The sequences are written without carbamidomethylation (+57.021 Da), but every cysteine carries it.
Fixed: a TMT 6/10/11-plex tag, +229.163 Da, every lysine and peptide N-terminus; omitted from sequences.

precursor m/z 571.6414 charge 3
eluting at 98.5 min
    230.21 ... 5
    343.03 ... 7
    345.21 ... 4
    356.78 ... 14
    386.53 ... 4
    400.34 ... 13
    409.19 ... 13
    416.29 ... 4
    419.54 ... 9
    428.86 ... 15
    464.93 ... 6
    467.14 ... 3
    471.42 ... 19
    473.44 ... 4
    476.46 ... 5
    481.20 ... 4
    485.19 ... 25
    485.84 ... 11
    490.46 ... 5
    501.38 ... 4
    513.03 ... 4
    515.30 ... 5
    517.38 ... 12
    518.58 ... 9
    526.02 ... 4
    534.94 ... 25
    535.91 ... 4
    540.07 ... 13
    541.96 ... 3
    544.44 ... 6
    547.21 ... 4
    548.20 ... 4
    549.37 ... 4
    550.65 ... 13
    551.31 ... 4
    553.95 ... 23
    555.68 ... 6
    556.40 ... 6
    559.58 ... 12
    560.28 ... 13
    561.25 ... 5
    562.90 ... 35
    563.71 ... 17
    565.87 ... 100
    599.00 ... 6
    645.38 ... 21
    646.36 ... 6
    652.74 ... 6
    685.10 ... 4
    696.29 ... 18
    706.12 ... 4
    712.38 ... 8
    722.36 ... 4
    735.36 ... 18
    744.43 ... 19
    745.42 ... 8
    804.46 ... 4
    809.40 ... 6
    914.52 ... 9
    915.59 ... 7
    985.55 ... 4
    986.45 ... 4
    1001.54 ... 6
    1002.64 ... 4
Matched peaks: 416.29 y3; 517.38 y4; 645.38 y5; 744.43 y6; 914.52 y8; 1001.54 y9; 501.38 y9 2+; 685.10 y12 2+; 345.21 b1; 712.38 b4; 356.78 b4 2+; 400.34 b5 2+; 428.86 b6 2+; 485.19 b7 2+; 534.94 b8 2+; 599.00 b9 2+; 547.21 a3; 565.87 prec-H2O 3+; 646.36 y5 iso1; 745.42 y6 iso1; 1002.64 y9 iso1
ID: DTEHSGLVQTLQR (0.99)
Modifications: only the fixed ones; Elemental formula: C69[13C]4H122N21[15N]O25; Calculated mass: 1711.9056 Da; Precursor error: -1.9 ppm; Share of listed intensity explained: 46%; Bonds covered: 8 of 12; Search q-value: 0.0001; Residues whose order the peaks leave open: T2-H4, L11-R13

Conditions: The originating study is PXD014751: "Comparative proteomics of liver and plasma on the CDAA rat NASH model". Species sampled: Rattus norvegicus. Experimental condition: strain: Han Wistar (RjHan:WI); time: 12 weeks on diet; diet: CDAA and CSAA animals mixed in one TMT plex. The peptides come from proteins digested with trypsin. Peptides were fragmented with CID and the spectra were recorded on Orbitrap Fusion Lumos. Fragments were measured at unit resolution, so match them within 0.5 m/z.